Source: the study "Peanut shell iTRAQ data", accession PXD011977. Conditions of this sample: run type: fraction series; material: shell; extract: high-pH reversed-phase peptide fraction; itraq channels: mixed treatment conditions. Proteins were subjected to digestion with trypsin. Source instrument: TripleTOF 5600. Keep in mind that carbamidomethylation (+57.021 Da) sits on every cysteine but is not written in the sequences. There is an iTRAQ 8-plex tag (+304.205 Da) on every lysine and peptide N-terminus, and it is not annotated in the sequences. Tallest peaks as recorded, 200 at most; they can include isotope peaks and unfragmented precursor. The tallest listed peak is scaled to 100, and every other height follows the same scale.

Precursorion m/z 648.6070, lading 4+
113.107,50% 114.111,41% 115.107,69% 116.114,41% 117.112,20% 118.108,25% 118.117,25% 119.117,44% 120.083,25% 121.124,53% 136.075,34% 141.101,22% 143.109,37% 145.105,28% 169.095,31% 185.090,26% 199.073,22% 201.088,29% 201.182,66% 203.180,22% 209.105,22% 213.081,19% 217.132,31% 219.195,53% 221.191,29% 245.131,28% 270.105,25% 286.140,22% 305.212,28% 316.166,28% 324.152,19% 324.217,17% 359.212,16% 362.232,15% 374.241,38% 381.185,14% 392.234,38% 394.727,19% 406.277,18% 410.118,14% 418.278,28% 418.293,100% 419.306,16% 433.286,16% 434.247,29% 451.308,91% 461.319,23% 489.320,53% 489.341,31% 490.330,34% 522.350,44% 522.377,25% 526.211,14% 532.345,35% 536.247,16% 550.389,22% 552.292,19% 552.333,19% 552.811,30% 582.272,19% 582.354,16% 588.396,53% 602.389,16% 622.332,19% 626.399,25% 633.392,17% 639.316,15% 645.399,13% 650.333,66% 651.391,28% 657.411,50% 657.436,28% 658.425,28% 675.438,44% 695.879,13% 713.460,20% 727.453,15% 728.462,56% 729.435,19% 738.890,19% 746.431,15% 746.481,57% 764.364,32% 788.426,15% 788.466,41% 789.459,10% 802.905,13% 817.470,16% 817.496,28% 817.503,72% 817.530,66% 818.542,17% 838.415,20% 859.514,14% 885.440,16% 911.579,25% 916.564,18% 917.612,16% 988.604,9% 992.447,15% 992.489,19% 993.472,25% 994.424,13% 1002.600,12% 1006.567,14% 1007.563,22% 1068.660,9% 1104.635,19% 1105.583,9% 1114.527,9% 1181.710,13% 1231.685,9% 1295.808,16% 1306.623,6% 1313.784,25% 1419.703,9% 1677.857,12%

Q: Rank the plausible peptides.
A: LAVSAAVAESVADPFAHEAK
How sure: confident

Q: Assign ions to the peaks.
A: 113.107 = tag reporter; 114.111 = tag reporter; 115.107 = tag reporter; 116.114 = tag reporter; 117.112 = tag reporter; 118.108 = tag reporter; 118.117 = tag reporter; 119.117 = tag reporter; 305.212 = cleaved tag; 316.166 = internal-PFA; 394.727 = y4²⁺; 418.293 = b1; 451.308 = y1; 489.341 = b2; 522.350 = y2; 588.396 = b3; 633.392 = y3-H2O; 651.391 = y3; 657.436 = b4-H2O; 675.438 = b4; 728.462 = b5-H2O; 746.481 = b5; 788.466 = y4; 802.905 = y12²⁺; 817.503 = b6; 838.415 = y13²⁺; 916.564 = b7; 1006.567 = y6

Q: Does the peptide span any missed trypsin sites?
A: No site was missed.